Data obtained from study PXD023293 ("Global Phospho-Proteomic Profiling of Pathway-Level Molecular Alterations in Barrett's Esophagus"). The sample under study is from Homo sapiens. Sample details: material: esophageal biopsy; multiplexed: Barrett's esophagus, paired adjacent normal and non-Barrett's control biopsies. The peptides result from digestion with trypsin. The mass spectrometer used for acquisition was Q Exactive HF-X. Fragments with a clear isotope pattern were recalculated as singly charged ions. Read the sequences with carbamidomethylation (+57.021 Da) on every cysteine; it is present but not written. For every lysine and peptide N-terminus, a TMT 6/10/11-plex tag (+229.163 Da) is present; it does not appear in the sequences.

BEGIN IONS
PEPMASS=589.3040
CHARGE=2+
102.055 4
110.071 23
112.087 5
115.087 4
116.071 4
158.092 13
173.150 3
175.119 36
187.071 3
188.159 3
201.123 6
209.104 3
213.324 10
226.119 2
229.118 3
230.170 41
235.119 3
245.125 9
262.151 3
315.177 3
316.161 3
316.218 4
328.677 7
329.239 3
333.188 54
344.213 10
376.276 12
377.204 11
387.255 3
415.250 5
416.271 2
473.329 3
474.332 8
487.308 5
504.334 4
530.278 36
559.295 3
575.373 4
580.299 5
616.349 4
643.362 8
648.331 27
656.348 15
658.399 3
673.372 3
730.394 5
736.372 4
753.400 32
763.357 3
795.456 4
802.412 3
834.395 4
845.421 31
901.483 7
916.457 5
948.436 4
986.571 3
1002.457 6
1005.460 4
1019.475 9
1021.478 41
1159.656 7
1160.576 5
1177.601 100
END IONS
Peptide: NADLSDASR
Match confidence: 99%
PTMs: only the fixed ones
Chemical formula: C44[13C]4H81N14[15N]O19
Monoisotopic mass: 1176.5938 Da
Matched intensity: 59%
Bonds covered: 8 of 8
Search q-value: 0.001
Protein: Protein Daple (CCDC88C, Q9P219)
What each peak is: {"112.087": "immonium R-NH3", "158.092": "y_1-NH3", "175.119": "y_1", "230.170": "tag ion", "245.125": "y_2-NH3", "262.151": "y_2", "315.177": "y_3-H2O", "316.161": "y_3-NH3", "316.218": "a_1", "333.188": "y_3", "344.213": "b_1", "387.255": "a_2", "415.250": "b_2", "530.278": "b_3", "580.299": "p-H2O 2+", "643.362": "b_4", "648.331": "y_6", "730.394": "b_5", "763.357": "y_7", "834.395": "y_8", "845.421": "b_6", "916.457": "b_7", "1177.601": "p"}